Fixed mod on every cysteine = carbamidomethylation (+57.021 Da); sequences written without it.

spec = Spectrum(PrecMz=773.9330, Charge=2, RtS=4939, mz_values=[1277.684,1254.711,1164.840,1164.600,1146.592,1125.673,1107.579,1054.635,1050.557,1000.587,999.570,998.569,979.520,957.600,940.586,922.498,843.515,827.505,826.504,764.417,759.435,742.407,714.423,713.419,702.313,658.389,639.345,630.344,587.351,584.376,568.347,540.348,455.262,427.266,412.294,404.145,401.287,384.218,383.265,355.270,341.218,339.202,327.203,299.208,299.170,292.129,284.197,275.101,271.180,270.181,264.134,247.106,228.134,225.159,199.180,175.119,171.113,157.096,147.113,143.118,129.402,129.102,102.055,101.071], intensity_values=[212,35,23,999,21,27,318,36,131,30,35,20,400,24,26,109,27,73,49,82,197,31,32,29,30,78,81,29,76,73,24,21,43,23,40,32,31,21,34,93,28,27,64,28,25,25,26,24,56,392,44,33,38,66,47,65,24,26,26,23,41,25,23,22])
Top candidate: VGIIGGAGYTAGELIR
ID confidence: confident
Other possibilities: none
Molecular formula: C69H115N19O21
Monoisotopic mass: 1545.8515 Da
Intensity explained: 73%
Backbone bonds with an ion: 12 of 15
Protein's organism: Bacteroides intestinalis
Order not shown by the fragments: V1-G2, G12-E13
Identified fragments: 175.119: y_1; 401.287: y_3; 587.351: y_5; 658.389: y_6; 759.435: y_7; 922.498: y_8; 979.520: y_9; 1050.557: y_10; 1107.579: y_11; 1164.600: y_12; 1277.684: y_13; 639.345: y_13²⁺; 157.096: b_2; 270.181: b_3; 383.265: b_4; 568.347: b_7; 742.407: y_7-NH3; 630.344: y_13-H2O²⁺; 129.102: a_2; 355.270: a_4; 540.348: a_7; 143.118: int GI-CO; 171.113: int GI; 228.134: int IGG; 284.197: int GII; 292.129: int AGY; 299.170: int IGGA; 341.218: int GIIG; 102.055: immonium E

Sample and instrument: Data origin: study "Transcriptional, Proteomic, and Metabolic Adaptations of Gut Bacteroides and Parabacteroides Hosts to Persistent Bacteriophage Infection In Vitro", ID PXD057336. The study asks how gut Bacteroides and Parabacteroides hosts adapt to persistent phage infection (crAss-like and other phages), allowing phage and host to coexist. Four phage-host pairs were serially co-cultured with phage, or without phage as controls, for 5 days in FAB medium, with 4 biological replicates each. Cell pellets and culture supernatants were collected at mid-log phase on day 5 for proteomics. The peptides result from digestion with trypsin. Run on Orbitrap Exploris 480, fragmented with HCD.